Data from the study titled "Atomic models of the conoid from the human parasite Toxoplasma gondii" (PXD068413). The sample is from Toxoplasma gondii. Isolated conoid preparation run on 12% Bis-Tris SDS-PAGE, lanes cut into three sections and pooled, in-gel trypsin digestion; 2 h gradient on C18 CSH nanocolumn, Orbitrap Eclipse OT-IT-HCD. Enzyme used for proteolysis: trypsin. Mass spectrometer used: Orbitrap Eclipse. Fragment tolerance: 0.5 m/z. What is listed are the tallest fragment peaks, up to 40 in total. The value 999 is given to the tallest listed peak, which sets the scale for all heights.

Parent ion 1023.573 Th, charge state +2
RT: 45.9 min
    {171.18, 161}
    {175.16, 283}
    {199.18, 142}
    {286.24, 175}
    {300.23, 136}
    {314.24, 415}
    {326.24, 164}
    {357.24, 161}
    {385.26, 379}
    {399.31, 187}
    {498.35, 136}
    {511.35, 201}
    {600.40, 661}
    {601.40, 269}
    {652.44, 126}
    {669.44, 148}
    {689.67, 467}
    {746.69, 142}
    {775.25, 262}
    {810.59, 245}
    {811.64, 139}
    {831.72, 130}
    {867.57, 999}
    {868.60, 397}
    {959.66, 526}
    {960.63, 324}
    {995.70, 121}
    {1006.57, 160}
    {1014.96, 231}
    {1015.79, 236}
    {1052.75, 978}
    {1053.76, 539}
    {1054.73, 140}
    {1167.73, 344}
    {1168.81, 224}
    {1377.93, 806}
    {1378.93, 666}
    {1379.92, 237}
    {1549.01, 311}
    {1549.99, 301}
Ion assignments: [(175.16, "y1 +R"), (600.40, "y5"), (810.59, "y7 +PI"), (867.57, "y8 +G"), (995.70, "y9 +K"), (1052.75, "y10 +G"), (1167.73, "y11 +D"), (1377.93, "y13 +PI"), (689.67, "y13 2+"), (746.69, "y14 2+ +N"), (1549.01, "y15 +G"), (775.25, "y15 2+"), (831.72, "y16 2+ +L"), (199.18, "b2 +VV"), (314.24, "b3 +D"), (385.26, "b4 +A"), (498.35, "b5 +L"), (669.44, "b7 +GN"), (652.44, "b7-NH3"), (171.18, "a2"), (357.24, "a4"), (286.24, "a3 or y2-H2O"), (1014.96, "parent-H2O 2+"), (601.40, "y5 iso1"), (811.64, "y7 iso1"), (868.60, "y8 iso1"), (1053.76, "y10 iso1"), (1168.81, "y11 iso1"), (1378.93, "y13 iso1"), (1549.99, "y15 iso1")]
Proposed peptide: VVDALGNPIDGKGPIPAKER [99%]
PTMs: none
Chemical formula: C90H152N26O28
Calculated monoisotopic mass: 2045.1269 Da
Organism: Toxoplasma gondii
Precursor neutral mass: 2045.131 Da